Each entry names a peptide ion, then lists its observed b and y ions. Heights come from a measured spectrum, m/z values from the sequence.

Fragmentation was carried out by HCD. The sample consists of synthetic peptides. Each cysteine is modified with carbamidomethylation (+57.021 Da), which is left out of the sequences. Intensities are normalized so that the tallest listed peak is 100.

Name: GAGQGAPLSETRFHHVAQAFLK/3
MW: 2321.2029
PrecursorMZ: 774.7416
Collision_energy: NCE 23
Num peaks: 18
147.113 6 y1
186.087 8 b3
314.146 8 b4
442.204 8 b6
457.266 4 y8^2+
705.350 4 b14^2+
727.904 6 y12^2+
823.413 4 b16^2+
835.942 6 y14^2+
913.525 4 y8
941.010 100 y16^2+
958.480 4 b19^2+
976.529 11 y17^2+
1005.039 45 y18^2+
1032.014 4 b20^2+
1069.069 2 y19^2+
1088.556 6 b21^2+
1097.579 6 y20^2+

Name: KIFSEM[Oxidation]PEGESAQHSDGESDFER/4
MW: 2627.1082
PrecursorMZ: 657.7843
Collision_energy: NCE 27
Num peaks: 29
175.119 3 y1
226.119 1 y3^2+
242.186 6 b2
376.686 9 b6^2+
389.255 12 b3
425.212 1 b7^2+
451.230 5 y3
476.287 2 b4
489.734 3 b8^2+
566.257 2 y4
582.766 2 b10^2+
589.739 7 y10^2+
605.329 26 b5
626.258 68 y17^3+
653.289 8 y5
653.768 5 y11^2+
675.269 9 y18^3+
689.287 5 y12^2+
732.803 29 y13^2+
752.365 48 b6
797.324 9 y14^2+
825.835 100 y15^2+
839.353 7 y7
890.356 9 y16^2+
938.883 61 y17^2+
954.380 3 y8
978.460 3 b8
1041.412 9 y9
1178.471 6 y10

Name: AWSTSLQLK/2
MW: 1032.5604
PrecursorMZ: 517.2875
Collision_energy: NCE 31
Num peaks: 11
147.113 3 y1
258.124 33 b2
260.197 5 y2
345.156 2 b3
388.255 6 y3
481.769 1 y8^2+
501.340 4 y4
588.372 10 y5
689.419 17 y6
776.451 100 y7
962.531 2 y8

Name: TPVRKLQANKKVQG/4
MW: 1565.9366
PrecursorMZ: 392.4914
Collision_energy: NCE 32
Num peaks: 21
199.108 2 b2
204.098 6 y2
303.166 2 y3
329.198 1 y9^3+
422.266 4 b11^3+
423.930 2 y11^3+
431.261 5 y4
447.780 1 b8^2+
454.277 5 b4
455.289 3 b12^3+
456.953 19 y12^3+
489.304 100 y13^3+
493.293 1 y9^2+
557.341 1 y10^2+
559.356 3 y5
568.849 1 b10^2+
582.372 9 b5
632.896 2 b11^2+
673.399 2 y6
684.925 2 y12^2+
744.436 2 y7

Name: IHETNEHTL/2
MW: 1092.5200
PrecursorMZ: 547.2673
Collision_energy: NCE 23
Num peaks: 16
233.150 14 y2
251.150 63 b2
370.208 6 y3
380.193 15 b3
431.196 27 b7^2+
481.241 3 b4
481.720 78 b8^2+
490.725 100 y8^2+
499.251 2 y4
595.283 3 b5
613.294 2 y5
714.342 14 y6
724.326 7 b6
843.384 79 y7
861.385 12 b7
980.443 5 y8

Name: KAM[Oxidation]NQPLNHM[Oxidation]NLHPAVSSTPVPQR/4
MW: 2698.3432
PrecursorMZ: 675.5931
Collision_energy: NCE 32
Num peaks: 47
175.119 6 y1
200.139 1 b2
200.619 3 y3^2+
295.142 5 b5^2+
298.679 12 y5^2+
343.668 3 b6^2+
349.203 3 y6^2+
400.230 39 y3
499.299 5 y4
521.250 15 b13^3+
525.761 4 b9^2+
553.601 7 b14^3+
569.814 13 y11^2+
577.280 28 b15^3+
589.276 16 b5
596.352 100 y5
599.279 3 b10^2+
610.303 15 b16^3+
634.320 4 y17^3+
638.344 1 y12^2+
639.314 8 b17^3+
656.300 14 b11^2+
668.324 3 b18^3+
694.886 1 y13^2+
697.399 14 y6
712.842 16 b12^2+
751.907 2 y14^2+
767.381 14 b21^3+
781.372 33 b13^2+
784.431 21 y7
799.413 4 b7
825.425 3 y15^2+
857.757 2 y23^3+
865.417 3 b15^2+
871.463 49 y8
893.954 3 y16^2+
913.456 5 b8
914.951 2 b16^2+
950.976 5 y17^2+
958.467 2 b17^2+
970.532 30 y9
1041.569 8 y10
1050.515 1 b9
1052.507 1 b19^2+
1056.044 2 y19^2+
1138.621 12 y11
1275.680 2 y12

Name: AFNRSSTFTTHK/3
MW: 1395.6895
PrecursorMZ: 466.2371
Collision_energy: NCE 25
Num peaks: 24
147.113 4 y1
219.113 10 b2
243.637 3 y4^2+
245.132 1 b4^2+
284.172 5 y2
288.648 1 b5^2+
317.171 12 y5^2+
332.164 2 b6^2+
367.695 6 y6^2+
382.688 2 b7^2+
385.219 8 y3
411.211 1 y7^2+
486.267 31 y4
489.257 2 b4
532.778 3 y9^2+
576.289 3 b5
589.799 100 y10^2+
625.799 2 b11^2+
633.336 24 y5
663.321 46 b6
734.383 8 y6
764.369 15 b7
821.415 2 y7
911.437 2 b8